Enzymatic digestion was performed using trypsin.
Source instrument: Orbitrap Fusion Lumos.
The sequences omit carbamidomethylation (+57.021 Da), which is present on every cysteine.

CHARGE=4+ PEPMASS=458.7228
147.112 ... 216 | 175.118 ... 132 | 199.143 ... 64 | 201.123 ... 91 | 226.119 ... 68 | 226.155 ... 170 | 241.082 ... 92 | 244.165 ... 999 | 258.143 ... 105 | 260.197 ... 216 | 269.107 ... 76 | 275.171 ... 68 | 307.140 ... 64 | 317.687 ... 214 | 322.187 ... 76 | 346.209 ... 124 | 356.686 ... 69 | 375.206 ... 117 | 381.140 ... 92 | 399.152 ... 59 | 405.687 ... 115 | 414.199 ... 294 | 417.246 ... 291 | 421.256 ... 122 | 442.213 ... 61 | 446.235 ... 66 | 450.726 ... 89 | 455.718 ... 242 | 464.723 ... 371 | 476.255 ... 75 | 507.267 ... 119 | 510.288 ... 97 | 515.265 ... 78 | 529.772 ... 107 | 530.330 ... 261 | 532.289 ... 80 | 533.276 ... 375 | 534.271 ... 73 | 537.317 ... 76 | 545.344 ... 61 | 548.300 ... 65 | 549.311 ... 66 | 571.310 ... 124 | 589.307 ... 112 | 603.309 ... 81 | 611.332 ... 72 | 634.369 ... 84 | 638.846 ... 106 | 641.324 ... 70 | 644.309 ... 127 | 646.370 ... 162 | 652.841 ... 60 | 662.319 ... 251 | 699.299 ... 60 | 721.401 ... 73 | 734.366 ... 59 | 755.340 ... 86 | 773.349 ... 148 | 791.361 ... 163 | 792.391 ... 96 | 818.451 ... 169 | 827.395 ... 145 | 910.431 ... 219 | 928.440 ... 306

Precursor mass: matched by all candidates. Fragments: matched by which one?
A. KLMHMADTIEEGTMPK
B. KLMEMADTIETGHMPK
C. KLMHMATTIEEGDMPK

Option: A; peptide: KLMHMADTIEEGTMPK. Counting the matched b and y ions gives 14 for A, 4 for B and 6 for C.

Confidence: high, 99%
Interpreted peaks:
147.112 → y(1)
226.155 → y(2)-18
244.165 → y(2)
269.107 → int MH
356.686 → b(6)^2+
375.206 → y(3)
405.687 → b(7)-17^2+
414.199 → b(7)^2+
455.718 → b(8)-18^2+
464.723 → b(8)^2+
476.255 → y(4)
510.288 → b(4)
515.265 → y(5)-18
533.276 → y(5)
641.324 → b(5)
644.309 → y(6)-18
662.319 → y(6)
773.349 → y(7)-18
791.361 → y(7)
827.395 → b(7)
910.431 → b(8)-18
928.440 → b(8)